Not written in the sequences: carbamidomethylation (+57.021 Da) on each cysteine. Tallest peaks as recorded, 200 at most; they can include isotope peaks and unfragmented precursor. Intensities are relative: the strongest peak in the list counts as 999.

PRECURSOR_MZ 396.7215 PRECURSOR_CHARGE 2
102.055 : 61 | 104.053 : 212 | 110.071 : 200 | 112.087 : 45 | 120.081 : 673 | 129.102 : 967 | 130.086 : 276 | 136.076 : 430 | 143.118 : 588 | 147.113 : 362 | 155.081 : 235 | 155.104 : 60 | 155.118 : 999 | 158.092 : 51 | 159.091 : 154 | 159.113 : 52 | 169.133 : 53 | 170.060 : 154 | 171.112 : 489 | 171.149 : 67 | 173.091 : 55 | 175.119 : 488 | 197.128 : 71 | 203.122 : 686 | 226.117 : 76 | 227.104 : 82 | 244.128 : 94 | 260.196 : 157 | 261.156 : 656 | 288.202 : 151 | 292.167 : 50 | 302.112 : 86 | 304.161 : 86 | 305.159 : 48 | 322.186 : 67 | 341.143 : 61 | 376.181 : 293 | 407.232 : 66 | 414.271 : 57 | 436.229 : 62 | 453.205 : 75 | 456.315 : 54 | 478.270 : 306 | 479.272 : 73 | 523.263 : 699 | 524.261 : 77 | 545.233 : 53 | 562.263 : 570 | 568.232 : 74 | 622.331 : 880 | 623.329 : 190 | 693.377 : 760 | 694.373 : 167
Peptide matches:
1. VAVSNFR - 99%
Formula: C35H57N11O10
Monoisotopic mass: 791.4290 Da
Precursor error: -0.7 ppm
Share of listed intensity explained: 38%
Order not fixed by the main ion series: none
Ions assigned:
immonium R-NH3: 112.087
immonium F: 120.081
a2: 143.118
y1-NH3: 158.092
b2: 171.112
y1: 175.119
y2-NH3: 305.159
y2: 322.186
y3: 436.229
y4: 523.263
y4 13C: 524.261
y5: 622.331
y5 13C: 623.329
y6: 693.377

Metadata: Digestion: trypsin. Instrument = Q Exactive.